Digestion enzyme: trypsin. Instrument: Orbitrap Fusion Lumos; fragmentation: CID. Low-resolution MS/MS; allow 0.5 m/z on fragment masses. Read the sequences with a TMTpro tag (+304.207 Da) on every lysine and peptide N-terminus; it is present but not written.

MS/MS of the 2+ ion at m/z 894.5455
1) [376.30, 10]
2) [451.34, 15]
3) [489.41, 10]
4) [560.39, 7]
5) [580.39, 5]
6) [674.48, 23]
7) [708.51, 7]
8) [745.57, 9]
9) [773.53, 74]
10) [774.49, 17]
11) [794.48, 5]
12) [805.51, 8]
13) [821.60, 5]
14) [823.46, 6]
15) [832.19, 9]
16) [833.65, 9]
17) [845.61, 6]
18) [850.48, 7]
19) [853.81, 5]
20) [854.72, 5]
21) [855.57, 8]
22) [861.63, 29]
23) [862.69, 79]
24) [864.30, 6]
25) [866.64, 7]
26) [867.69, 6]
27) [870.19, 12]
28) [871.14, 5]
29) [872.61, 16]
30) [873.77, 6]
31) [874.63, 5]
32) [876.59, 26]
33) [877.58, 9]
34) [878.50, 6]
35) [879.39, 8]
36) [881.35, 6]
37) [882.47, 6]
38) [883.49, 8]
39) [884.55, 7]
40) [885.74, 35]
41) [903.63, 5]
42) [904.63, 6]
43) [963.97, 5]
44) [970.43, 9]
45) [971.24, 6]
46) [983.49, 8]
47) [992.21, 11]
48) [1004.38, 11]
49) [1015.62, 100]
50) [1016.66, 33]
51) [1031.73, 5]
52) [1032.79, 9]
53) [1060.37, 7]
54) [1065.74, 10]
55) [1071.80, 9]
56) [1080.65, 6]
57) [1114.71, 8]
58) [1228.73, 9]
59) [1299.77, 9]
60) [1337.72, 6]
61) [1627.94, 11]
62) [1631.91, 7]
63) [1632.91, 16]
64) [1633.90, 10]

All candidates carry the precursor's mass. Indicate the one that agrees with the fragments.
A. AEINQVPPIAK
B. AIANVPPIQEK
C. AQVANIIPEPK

B, AIANVPPIQEK. How many b and y ions does each candidate match? 3 for A, 16 for B and 6 for C.

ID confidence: 99%
Fragment assignments: 451.34 is y1; 580.39 is y2; 708.51 is y3; 821.60 is y4; 1015.62 is y6; 1114.71 is y7; 1228.73 is y8; 1299.77 is y9; 376.30 is b1; 489.41 is b2; 560.39 is b3; 674.48 is b4; 773.53 is b5; 1080.65 is b8; 1337.72 is b10; 745.57 is a5; 885.74 is prec-H2O++; 774.49 is b5 isotope; 1016.66 is y6 isotope